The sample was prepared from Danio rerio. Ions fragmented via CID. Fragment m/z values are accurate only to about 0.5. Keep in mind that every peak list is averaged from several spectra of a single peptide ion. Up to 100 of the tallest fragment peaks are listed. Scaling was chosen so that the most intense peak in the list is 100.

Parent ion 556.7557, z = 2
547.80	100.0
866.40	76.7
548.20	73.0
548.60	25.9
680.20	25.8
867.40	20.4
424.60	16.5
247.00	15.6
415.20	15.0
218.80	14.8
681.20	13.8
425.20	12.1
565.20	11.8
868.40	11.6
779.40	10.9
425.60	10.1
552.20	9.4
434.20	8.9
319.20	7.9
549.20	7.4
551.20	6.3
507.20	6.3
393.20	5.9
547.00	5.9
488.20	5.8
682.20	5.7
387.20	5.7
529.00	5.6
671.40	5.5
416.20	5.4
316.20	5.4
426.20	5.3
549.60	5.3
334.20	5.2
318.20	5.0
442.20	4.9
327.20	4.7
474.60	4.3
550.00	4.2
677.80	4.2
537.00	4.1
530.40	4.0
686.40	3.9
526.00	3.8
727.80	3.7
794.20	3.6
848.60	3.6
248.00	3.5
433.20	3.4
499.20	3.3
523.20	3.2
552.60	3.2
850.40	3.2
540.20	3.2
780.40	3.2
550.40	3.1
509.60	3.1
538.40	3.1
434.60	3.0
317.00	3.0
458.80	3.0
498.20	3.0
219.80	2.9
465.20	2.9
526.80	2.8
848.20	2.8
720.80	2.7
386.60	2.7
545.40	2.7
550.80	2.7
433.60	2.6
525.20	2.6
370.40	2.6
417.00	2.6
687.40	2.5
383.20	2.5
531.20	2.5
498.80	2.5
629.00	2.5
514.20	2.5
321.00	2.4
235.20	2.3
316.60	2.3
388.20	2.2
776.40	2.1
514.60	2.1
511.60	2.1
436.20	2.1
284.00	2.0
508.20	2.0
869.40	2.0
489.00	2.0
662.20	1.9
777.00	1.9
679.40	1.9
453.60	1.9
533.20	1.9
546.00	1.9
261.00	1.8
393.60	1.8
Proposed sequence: VFSVDMDGSR
Confidence in the match: very high, 99%
Mods: none; Formula: C46H73N13O17S; Calculated mass: 1111.4968 Da; Bond coverage: 6 of 9; Stretches of unproven order: V1-F2, G8-R10
Annotated peaks:
547.80 → precursor-H2O^2+
866.40 → y8
680.20 → y6
867.40 → y8 isotope
247.00 → b2
415.20 → b4-H2O
681.20 → y6 isotope
565.20 → y5
779.40 → y7
434.20 → y4
319.20 → y3
316.20 → b3-H2O
334.20 → b3
433.20 → b4
780.40 → y7 isotope
776.40 → b7-H2O